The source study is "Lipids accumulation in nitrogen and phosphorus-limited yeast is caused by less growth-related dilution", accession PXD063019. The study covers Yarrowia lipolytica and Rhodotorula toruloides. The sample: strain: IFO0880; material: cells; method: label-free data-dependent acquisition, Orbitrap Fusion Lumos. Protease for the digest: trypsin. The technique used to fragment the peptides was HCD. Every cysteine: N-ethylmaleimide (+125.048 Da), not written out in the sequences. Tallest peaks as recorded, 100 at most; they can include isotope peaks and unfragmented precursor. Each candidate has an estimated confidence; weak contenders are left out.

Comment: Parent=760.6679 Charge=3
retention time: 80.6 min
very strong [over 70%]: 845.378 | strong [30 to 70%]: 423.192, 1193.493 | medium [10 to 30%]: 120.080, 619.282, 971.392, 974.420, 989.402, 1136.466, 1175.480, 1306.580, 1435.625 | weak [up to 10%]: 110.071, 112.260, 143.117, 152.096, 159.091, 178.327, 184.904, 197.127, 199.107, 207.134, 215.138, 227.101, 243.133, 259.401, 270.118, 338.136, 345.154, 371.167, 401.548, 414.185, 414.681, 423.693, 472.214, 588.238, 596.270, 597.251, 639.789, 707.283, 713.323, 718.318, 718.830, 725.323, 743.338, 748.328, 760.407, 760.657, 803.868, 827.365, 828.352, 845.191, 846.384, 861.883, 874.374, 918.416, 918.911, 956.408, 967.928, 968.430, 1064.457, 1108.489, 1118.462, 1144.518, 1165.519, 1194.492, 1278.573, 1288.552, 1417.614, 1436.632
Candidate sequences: {"EIESHFMDFGLEPEFTTHN": 0.99}
Modified residues: none
Formula: C102H142N24O34S
Calculated mass: 2278.9841 Da
Error: -1.0 ppm
Intensity explained: 83%
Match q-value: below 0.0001
Neutral mass: 2278.982 Da
Cleavage: one end was not made by the enzyme
Residues the ladder does not order: E1-I2, E3-H5, H18-N19
Peak identities:
* 845.378 = y7
* 1193.493 = b10
* 423.192 = y7++
* 1435.625 = b12
* 1306.580 = b11
* 1175.480 = b10-H2O
* 619.282 = y5
* 989.402 = b8
* 974.420 = y8
* 1136.466 = b9
* 971.392 = b8-H2O
* 120.080 = immonium F
* 270.118 = y2
* 472.214 = y4
* 227.101 = int EP
* 846.384 = a7
* 713.323 = int PEFTTH
* 371.167 = y3
* 956.408 = y8-H2O
* 215.138 = a2
* 828.352 = y7-NH3
* 423.693 = y7++ isotope
* 597.251 = b10++
* 1288.552 = b11-H2O
* 748.328 = y6
* 414.681 = y7-NH3++
* 743.338 = b6
* 199.107 = int EP-CO
* 1417.614 = b12-H2O
* 1194.492 = b10 isotope
* 110.071 = immonium H
* 725.323 = b6-H2O
* 1144.518 = y10
* 243.133 = b2
* 1118.462 = b9-H2O
* 718.318 = b12++
* 1436.632 = b12 isotope
* 874.374 = b7
* 596.270 = b5
* 588.238 = b10-H2O++
* 1278.573 = a11
* 827.365 = y7-H2O
* 414.185 = y7-H2O++